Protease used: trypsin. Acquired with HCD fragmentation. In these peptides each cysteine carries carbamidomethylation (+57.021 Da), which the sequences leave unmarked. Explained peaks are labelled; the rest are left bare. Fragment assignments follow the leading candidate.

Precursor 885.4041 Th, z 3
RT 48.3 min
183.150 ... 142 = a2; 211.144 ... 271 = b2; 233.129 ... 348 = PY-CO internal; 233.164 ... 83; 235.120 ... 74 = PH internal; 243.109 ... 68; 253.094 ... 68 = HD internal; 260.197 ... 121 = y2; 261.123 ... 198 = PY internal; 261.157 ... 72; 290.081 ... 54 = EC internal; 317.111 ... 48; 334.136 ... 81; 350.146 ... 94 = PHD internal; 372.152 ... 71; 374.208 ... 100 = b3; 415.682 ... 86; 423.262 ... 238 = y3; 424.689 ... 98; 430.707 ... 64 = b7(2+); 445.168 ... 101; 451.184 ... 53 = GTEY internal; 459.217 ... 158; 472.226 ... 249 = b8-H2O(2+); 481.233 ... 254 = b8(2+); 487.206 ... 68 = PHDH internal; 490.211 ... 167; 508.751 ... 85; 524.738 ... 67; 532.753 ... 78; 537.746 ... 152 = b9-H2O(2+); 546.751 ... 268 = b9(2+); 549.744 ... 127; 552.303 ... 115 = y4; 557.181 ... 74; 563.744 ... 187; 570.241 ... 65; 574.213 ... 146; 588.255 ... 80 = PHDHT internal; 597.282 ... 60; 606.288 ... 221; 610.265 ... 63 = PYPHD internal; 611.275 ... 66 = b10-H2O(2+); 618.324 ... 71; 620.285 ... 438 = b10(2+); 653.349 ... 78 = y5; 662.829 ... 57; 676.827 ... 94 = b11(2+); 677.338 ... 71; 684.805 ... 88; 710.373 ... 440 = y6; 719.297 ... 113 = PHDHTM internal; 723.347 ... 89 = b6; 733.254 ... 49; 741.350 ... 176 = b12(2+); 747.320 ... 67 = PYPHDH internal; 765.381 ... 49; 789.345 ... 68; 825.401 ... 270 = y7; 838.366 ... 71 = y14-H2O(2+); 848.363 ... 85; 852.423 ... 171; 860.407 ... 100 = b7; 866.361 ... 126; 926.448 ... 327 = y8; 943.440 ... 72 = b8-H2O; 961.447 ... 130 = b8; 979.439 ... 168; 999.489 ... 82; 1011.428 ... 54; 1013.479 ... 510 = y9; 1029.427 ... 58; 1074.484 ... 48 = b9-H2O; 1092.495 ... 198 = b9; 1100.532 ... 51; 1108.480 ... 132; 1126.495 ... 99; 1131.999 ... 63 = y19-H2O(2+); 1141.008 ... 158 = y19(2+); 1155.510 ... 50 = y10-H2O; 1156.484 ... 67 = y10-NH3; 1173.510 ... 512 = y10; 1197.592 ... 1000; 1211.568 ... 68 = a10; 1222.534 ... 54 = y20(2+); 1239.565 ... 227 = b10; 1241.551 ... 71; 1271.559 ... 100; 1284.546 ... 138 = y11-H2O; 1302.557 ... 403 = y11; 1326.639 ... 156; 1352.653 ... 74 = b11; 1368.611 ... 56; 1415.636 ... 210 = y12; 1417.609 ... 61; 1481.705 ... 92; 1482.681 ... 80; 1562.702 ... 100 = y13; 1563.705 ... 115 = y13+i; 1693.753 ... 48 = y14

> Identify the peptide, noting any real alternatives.
IPYPHDHTMFLECSTDGTEYIK
Confidence: very strong, 99%
Competing matches: nothing close
Probable second peptide in the scan: SDNQEPTFSFTNVER (2+), giving 317.111 b3, 445.168 b4, 574.213 b5, 618.324 y5, 852.423 y7, 999.489 y8, 1100.532 y9, 1197.592 y10, 1326.639 y11